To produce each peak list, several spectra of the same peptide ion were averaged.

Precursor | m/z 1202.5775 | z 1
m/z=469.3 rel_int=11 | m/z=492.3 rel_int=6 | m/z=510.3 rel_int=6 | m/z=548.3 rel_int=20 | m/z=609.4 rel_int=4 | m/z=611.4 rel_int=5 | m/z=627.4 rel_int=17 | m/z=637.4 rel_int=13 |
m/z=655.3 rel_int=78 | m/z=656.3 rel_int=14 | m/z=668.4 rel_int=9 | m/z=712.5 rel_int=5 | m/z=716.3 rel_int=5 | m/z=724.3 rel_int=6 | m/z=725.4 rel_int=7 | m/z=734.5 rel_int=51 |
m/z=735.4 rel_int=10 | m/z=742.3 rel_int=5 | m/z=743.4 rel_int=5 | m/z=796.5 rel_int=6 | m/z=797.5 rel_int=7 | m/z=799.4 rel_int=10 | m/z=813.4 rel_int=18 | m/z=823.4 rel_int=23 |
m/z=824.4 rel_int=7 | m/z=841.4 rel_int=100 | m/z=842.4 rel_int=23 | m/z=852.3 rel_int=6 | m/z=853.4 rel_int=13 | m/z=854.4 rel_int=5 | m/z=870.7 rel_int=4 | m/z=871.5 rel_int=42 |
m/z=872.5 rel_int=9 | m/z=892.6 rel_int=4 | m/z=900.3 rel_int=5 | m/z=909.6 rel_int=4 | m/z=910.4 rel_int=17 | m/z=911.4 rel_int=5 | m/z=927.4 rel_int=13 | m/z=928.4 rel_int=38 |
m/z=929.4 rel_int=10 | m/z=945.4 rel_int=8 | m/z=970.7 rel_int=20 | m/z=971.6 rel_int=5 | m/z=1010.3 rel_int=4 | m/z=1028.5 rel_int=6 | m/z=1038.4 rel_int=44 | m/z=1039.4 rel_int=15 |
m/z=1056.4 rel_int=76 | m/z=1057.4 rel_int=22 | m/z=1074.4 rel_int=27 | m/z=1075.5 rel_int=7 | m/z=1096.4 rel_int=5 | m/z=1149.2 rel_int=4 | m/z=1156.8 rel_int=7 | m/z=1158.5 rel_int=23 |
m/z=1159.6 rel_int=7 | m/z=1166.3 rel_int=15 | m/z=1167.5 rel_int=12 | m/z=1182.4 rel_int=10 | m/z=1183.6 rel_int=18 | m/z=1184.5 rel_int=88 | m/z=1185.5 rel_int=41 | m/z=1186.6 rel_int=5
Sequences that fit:
#1 TMVHWWSQK (0.99)
Modifications: none
Molecular formula: C56H79N15O13S
Share of listed intensity explained: 69%
Cleavages seen: 6 of 8
Protein match: Glycerol-3-phosphate transporter (glpT, P08194)
Protein positions: 144-152
Stretches of unproven order: T1-V3
Identified fragments:
m/z=469.3 rel_int=11 label=b(4) | m/z=492.3 rel_int=6 label=unassigned | m/z=510.3 rel_int=6 label=unassigned | m/z=548.3 rel_int=20 label=y(4) | m/z=609.4 rel_int=4 label=unassigned | m/z=611.4 rel_int=5 label=unassigned | m/z=627.4 rel_int=17 label=a(5) | m/z=637.4 rel_int=13 label=b(5)-H2O |
m/z=655.3 rel_int=78 label=b(5) | m/z=656.3 rel_int=14 label=b(5) 13C | m/z=668.4 rel_int=9 label=unassigned | m/z=712.5 rel_int=5 label=unassigned | m/z=716.3 rel_int=5 label=unassigned | m/z=724.3 rel_int=6 label=unassigned | m/z=725.4 rel_int=7 label=unassigned | m/z=734.5 rel_int=51 label=y(5) |
m/z=735.4 rel_int=10 label=y(5) 13C | m/z=742.3 rel_int=5 label=unassigned | m/z=743.4 rel_int=5 label=unassigned | m/z=796.5 rel_int=6 label=unassigned | m/z=797.5 rel_int=7 label=unassigned | m/z=799.4 rel_int=10 label=unassigned | m/z=813.4 rel_int=18 label=a(6) | m/z=823.4 rel_int=23 label=b(6)-H2O |
m/z=824.4 rel_int=7 label=b(6)-H2O 13C | m/z=841.4 rel_int=100 label=b(6) | m/z=842.4 rel_int=23 label=b(6) 13C | m/z=852.3 rel_int=6 label=unassigned | m/z=853.4 rel_int=13 label=y(6)-H2O | m/z=854.4 rel_int=5 label=y(6)-H2O 13C | m/z=870.7 rel_int=4 label=unassigned | m/z=871.5 rel_int=42 label=y(6) |
m/z=872.5 rel_int=9 label=y(6) 13C | m/z=892.6 rel_int=4 label=unassigned | m/z=900.3 rel_int=5 label=unassigned | m/z=909.6 rel_int=4 label=unassigned | m/z=910.4 rel_int=17 label=b(7)-H2O | m/z=911.4 rel_int=5 label=b(7)-H2O 13C | m/z=927.4 rel_int=13 label=unassigned | m/z=928.4 rel_int=38 label=b(7) |
m/z=929.4 rel_int=10 label=b(7) 13C | m/z=945.4 rel_int=8 label=unassigned | m/z=970.7 rel_int=20 label=unassigned | m/z=971.6 rel_int=5 label=unassigned | m/z=1010.3 rel_int=4 label=unassigned | m/z=1028.5 rel_int=6 label=unassigned | m/z=1038.4 rel_int=44 label=b(8)-H2O | m/z=1039.4 rel_int=15 label=b(8)-H2O 13C |
m/z=1056.4 rel_int=76 label=b(8) | m/z=1057.4 rel_int=22 label=b(8) 13C | m/z=1074.4 rel_int=27 label=unassigned | m/z=1075.5 rel_int=7 label=unassigned | m/z=1096.4 rel_int=5 label=unassigned | m/z=1149.2 rel_int=4 label=unassigned | m/z=1156.8 rel_int=7 label=unassigned | m/z=1158.5 rel_int=23 label=unassigned |
m/z=1159.6 rel_int=7 label=unassigned | m/z=1166.3 rel_int=15 label=unassigned | m/z=1167.5 rel_int=12 label=unassigned | m/z=1182.4 rel_int=10 label=unassigned | m/z=1183.6 rel_int=18 label=unassigned | m/z=1184.5 rel_int=88 label=precursor-H2O | m/z=1185.5 rel_int=41 label=unassigned | m/z=1186.6 rel_int=5 label=unassigned

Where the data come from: Species: Escherichia coli. MS/MS fragmentation: CID. Low-resolution MS/MS; allow 0.5 m/z on fragment masses.